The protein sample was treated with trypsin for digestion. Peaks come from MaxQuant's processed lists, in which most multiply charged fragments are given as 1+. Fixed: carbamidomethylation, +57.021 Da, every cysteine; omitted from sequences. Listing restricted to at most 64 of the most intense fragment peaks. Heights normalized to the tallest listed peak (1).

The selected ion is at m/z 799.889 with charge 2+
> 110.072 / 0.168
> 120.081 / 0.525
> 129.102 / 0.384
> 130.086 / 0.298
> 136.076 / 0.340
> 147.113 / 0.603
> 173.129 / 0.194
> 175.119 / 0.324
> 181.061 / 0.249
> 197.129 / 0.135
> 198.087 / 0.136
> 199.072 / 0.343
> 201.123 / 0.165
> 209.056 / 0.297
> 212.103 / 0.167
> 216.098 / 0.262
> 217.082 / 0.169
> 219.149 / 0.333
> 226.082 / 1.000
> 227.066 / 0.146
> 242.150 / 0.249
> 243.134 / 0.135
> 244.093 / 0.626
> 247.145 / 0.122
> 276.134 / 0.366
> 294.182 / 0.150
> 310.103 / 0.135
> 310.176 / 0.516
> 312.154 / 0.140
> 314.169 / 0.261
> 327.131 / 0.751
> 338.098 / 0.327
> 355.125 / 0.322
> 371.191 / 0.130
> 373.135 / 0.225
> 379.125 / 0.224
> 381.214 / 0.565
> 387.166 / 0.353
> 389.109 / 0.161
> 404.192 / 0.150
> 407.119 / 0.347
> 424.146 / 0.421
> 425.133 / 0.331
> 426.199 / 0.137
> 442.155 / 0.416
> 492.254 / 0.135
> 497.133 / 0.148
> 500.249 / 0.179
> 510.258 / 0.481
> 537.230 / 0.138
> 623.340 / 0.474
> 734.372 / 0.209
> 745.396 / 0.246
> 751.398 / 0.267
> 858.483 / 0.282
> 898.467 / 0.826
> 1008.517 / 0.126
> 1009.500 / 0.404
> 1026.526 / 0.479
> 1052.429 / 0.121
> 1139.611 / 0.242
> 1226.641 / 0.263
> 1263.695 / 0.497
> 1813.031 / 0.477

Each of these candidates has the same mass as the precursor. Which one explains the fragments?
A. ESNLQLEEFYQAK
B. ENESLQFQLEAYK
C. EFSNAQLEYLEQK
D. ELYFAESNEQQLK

The answer is B. How many b and y ions match? 2 for A, 12 for B, 1 for C and 2 for D.

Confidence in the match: confident
Fragment matches:
147.113,y(1)
310.176,y(2)
381.214,y(3)
510.258,y(4)
623.340,y(5)
751.398,y(6)
898.467,y(7)
1026.526,y(8)
1139.611,y(9)
1226.641,y(10)
244.093,b(2)
373.135,b(3)
129.102,y(1)-H2O
130.086,y(1)-NH3
734.372,y(6)-NH3
1008.517,y(8)-H2O
1009.500,y(8)-NH3
226.082,b(2)-H2O
227.066,b(2)-NH3
355.125,b(3)-H2O
442.155,b(4)-H2O
216.098,a(2)
173.129,int. SL-CO
199.072,int. ES-H2O
201.123,int. SL
217.082,int. ES
242.150,int. LQ
243.134,int. LE
276.134,int. QF
314.169,int. LEA
371.191,int. QLE
404.192,int. QFQ
120.081,imm F
136.076,imm Y